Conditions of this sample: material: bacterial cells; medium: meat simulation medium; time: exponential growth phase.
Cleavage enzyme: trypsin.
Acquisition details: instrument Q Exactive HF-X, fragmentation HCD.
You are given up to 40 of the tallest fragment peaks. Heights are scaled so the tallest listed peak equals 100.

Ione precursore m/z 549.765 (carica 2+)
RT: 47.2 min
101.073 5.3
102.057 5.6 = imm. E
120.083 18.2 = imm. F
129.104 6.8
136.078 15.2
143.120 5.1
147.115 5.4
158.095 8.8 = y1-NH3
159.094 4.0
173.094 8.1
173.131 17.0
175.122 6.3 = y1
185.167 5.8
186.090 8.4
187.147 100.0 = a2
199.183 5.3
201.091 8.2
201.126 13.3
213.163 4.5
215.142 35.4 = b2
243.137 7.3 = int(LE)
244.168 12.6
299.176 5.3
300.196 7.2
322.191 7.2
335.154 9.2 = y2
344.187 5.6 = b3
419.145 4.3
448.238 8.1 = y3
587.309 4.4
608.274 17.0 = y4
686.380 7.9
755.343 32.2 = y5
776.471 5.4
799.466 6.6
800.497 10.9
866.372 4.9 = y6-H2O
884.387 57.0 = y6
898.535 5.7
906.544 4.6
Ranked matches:
  TLEFC[+57.0215]IC[+57.0215]R: secure, 99%
PTMs: carbamidomethylation on C5 and carbamidomethylation on C7; Formula: C46H75N13O14S2; Monoisotopic mass: 1097.4998 Da; Cleavages seen: 6 of 7; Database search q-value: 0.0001; Protein's organism: Carnobacterium divergens; Neutral mass: 1097.515 Da; Order not fixed by the main ion series: T1-L2